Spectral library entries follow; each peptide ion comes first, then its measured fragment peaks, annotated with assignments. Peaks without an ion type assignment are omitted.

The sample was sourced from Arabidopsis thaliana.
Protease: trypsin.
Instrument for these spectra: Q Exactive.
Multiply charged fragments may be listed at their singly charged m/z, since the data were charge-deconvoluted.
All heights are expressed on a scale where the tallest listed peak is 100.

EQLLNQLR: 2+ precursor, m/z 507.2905
1. 756.470 -- 91 [y6]
2. 643.386 -- 100 [y5]
3. 530.304 -- 79 [y4]
4. 513.276 -- 6 [y4-NH3]
5. 498.284 -- 16 [precursor-H2O 2+]
6. 416.260 -- 6 [y3]
7. 353.181 -- 24 [b3-H2O]
8. 322.198 -- 4 [y5 2+]
9. 288.202 -- 8 [y2]
10. 258.108 -- 19 [b2]
11. 240.097 -- 42 [b2-H2O]
12. 175.119 -- 18 [y1]
How sure: 99%